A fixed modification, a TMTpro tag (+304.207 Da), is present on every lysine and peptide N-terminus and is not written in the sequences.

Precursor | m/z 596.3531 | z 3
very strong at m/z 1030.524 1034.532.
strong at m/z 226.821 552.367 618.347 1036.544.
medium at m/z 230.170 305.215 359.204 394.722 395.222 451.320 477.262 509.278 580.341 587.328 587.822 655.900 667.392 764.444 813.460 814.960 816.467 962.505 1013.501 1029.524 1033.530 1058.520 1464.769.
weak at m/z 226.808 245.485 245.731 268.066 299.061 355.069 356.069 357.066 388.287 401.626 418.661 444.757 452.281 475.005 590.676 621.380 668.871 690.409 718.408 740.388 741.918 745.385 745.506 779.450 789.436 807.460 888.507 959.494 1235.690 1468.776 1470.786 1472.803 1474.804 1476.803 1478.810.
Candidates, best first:
#1 GDKNPN[Deamidated]TK (0.98)
Modified residues: deamidation on N6
Molecular formula: C59[13C]21H134N14[15N]6O24
Calculated monoisotopic mass: 1786.0406 Da
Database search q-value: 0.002
From protein: NADH dehydrogenase I chain G (nuoG, Q6MIR8)
Neutral mass: 1786.037 Da
Order not fixed by the main ion series: G1-D2, K3-N4
Labelled peaks: y1 451.320, y2 552.367, y3 667.392, y4 764.444, y6++ 655.900, b2 477.262, b6 1235.690, b6++ 618.347, b7++ 668.871, precursor-NH3+++ 590.676, intact tag 305.215

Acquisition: Digest: trypsin. The instrument was Orbitrap Fusion Lumos.